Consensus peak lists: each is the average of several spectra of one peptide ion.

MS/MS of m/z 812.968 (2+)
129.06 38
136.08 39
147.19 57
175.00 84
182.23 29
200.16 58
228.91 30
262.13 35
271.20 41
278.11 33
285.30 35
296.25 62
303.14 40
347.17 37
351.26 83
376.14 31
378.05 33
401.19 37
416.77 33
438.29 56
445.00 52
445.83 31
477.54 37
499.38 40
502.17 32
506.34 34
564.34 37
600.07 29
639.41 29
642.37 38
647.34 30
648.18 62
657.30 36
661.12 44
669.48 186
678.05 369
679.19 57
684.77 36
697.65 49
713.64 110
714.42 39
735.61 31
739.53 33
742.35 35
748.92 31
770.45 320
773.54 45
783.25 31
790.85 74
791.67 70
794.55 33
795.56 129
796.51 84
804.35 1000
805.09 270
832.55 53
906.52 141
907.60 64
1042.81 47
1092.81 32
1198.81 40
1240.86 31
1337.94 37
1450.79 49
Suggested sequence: QAAPPTPLPPRPVAGR
Confidence: 90%
Share of listed intensity explained: 40% | Bonds covered: 6 of 15 | Protein's organism: Zea mays | Order not shown by the fragments: P4-R11, P12-V13, A14-G15
Peak annotations: 175.00 y1, 303.14 y3, 499.38 y5, 678.05 y13^2, 713.64 y14^2, 748.92 y15^2, 200.16 b2, 271.20 b3, 1450.79 b15, 832.55 y8-NH3, 182.23 b2-H2O, 351.26 b4-NH3, 804.35 precursor-H2O^2

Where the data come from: Taxonomy: Zea mays. Frag. method: HCD. Fragment masses are of low resolution, good to about 0.5 m/z.